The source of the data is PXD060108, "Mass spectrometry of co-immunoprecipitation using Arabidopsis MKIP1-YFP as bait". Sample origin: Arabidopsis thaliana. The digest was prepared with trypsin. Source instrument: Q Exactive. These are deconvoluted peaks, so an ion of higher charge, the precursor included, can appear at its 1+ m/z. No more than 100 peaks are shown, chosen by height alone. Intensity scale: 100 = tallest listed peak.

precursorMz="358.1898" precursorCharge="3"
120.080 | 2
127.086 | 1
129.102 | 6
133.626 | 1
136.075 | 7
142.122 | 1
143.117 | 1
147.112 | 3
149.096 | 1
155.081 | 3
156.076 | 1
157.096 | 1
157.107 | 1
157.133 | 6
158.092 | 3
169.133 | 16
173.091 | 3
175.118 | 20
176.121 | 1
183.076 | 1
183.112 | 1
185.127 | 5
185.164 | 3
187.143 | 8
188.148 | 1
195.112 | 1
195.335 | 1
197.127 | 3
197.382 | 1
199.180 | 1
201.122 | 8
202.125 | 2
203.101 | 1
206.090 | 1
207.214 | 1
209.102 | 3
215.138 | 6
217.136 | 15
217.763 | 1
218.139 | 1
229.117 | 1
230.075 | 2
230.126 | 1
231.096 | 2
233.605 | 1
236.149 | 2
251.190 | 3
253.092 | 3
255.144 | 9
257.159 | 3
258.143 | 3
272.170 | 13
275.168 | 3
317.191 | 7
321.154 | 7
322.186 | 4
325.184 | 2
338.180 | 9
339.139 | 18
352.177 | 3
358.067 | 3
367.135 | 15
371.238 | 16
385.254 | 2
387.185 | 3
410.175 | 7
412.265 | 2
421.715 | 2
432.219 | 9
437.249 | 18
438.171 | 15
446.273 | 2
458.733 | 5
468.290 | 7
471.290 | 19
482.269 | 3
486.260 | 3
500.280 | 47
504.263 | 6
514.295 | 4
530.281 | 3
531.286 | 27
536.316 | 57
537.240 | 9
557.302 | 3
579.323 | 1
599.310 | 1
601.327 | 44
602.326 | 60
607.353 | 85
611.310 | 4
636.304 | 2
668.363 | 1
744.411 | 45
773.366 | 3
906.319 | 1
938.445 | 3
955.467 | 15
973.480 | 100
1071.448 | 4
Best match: VGGDHAVVYR
Probability correct: 99%
Molecular formula: C47H73N15O14; Calculated monoisotopic mass: 1071.5461 Da; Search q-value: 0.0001; Observed mass: 1071.548 Da; Order not shown by the fragments: G3-D4
Peak assignments:
175.118 y1
338.180 y2
437.249 y3
536.316 y4
607.353 y5
744.411 y6
458.733 y8^2
973.480 y9
157.096 b2
233.605 b5^2
537.240 b6
636.304 b7
157.107 y1-18
158.092 y1-17
321.154 y2-17
955.467 y9-18
129.102 a2
209.102 int HA
230.075 int GGD
253.092 int DH
367.135 int GGDH
136.075 Imm-Y
176.121 y1 M+1